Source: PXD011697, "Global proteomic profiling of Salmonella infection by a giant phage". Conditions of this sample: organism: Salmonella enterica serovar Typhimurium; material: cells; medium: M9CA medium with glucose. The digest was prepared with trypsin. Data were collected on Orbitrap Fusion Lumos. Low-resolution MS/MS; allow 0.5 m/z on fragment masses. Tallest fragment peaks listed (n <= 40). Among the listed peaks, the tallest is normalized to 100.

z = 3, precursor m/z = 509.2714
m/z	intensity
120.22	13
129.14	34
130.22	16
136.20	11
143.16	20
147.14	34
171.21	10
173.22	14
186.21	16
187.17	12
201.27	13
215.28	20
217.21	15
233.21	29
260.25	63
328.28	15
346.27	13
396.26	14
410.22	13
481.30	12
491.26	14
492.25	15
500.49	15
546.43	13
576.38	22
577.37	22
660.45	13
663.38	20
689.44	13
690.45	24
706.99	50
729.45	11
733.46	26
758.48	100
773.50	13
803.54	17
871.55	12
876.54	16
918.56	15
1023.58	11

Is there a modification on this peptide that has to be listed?
No reportable modification.

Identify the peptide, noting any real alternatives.
ISGGTSFFSRPEIK (0.99)

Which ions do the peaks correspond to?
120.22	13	imm(F)
129.14	34	y1-H2O
130.22	16	?
136.20	11	?
143.16	20	?
147.14	34	y1
171.21	10	?
173.22	14	a2
186.21	16	?
187.17	12	?
201.27	13	b2
215.28	20	?
217.21	15	?
233.21	29	?
260.25	63	y2
328.28	15	?
346.27	13	?
396.26	14	?
410.22	13	?
481.30	12	?
491.26	14	?
492.25	15	?
500.49	15	?
546.43	13	?
576.38	22	?
577.37	22	?
660.45	13	?
663.38	20	y12++
689.44	13	?
690.45	24	b13++
706.99	50	y13++
729.45	11	y6
733.46	26	?
758.48	100	?
773.50	13	?
803.54	17	?
871.55	12	?
876.54	16	y7
918.56	15	?
1023.58	11	y8

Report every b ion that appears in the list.
b2 and b13.

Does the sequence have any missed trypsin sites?
Missed cleavages: none.

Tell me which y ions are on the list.
y1, y2, y6, y7, y8, y12 and y13.

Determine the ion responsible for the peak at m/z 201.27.
The peak at m/z 201.27 is b2: the first 2 residues (IS), charge 1+.